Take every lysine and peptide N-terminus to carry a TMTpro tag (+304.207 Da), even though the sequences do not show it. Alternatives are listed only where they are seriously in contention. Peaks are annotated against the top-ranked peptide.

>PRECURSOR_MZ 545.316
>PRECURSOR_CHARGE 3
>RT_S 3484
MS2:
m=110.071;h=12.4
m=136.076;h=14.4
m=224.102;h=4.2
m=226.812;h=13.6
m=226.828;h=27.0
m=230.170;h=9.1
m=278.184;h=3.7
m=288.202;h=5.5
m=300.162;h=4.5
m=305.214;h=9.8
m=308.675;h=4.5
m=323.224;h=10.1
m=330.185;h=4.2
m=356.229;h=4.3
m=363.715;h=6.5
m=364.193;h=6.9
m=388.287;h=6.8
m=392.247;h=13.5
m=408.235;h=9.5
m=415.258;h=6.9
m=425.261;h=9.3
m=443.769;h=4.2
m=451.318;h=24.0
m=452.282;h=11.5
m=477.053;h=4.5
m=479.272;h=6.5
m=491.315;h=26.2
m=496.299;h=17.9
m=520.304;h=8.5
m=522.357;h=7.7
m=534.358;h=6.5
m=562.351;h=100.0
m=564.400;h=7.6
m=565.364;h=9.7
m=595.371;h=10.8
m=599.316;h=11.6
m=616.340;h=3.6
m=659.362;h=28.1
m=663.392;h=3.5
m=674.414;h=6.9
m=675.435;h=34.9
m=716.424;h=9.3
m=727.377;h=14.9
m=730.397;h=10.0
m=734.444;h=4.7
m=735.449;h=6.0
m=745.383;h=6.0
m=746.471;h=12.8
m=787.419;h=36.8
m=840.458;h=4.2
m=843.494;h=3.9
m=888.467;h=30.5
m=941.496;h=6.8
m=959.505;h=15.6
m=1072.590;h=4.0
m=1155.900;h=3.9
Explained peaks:
288.20: y2 +IR
425.26: y3 +H
496.30: y4 +A
659.36: y5 +Y
330.19: y5^2+
730.40: y6 +A
787.42: y7 +G
888.47: y8 +T
959.51: y9 +A
1072.59: y10 +L
392.25: b1 +S
491.32: b2 +V
562.35: b3 +A
675.44: b4 +L
746.47: b5 +A
408.24: y3-NH3
479.27: y4-NH3
941.50: y9-H2O
534.36: a3
110.07: immonium H
136.08: immonium Y
305.21: whole tag
Interpretation: SVALATGAYAHIR
Confidence: 0.99
Lower-ranked matches: nothing close
Mods: only the fixed ones | Elemental formula: C67[13C]7H121N19[15N]2O20 | Explained intensity: 60% | Backbone bonds with an ion: 11 of 12 | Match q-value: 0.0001 | Precursor neutral mass: 1632.926 Da | Order not shown by the fragments: I12-R13

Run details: The proteins were cleaved with trypsin. The measurements were made on Orbitrap Fusion Lumos.